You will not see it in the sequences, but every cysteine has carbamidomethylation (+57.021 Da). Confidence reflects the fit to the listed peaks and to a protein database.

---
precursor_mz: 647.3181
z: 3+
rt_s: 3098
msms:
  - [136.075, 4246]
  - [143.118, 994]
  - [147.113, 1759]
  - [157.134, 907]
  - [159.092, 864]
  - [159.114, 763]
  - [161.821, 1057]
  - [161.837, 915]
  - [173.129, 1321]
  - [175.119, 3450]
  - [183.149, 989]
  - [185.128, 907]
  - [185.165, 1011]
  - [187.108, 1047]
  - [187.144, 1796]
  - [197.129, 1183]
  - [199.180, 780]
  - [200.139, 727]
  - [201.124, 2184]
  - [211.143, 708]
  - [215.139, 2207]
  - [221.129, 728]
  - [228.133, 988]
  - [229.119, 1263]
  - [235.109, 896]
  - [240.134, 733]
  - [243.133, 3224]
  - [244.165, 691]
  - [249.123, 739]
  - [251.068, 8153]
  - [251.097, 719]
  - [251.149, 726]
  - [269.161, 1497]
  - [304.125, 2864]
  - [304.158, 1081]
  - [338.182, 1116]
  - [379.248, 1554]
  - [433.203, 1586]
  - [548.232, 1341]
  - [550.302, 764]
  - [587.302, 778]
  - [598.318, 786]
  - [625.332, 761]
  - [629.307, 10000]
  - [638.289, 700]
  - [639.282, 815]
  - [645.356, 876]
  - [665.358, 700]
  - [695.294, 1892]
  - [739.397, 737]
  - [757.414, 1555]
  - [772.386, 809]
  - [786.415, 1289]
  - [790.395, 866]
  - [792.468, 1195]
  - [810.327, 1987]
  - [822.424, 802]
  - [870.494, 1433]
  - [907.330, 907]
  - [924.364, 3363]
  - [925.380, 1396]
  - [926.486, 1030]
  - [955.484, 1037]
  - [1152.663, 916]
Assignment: FTLEIEGLINDFDEER
Conf.: strong
Mass error: +5.9 ppm | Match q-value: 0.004 | Neutral mass: 1938.932 Da
Labelled peaks: 175.119 [y1] | 221.129 [a2] | 249.123 [b2] | 304.158 [y2] | 433.203 [y3] | 548.232 [y4] | 695.294 [y5] | 772.386 [b7-H2O] | 790.395 [b7] | 810.327 [y6] | 907.330 [y7-NH3] | 924.364 [y7]

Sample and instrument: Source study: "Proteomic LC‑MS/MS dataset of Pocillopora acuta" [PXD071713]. Sample origin: Pocillopora acuta. The sample was digested using trypsin. Fragmentation was carried out by HCD, with Q Exactive HF as the instrument.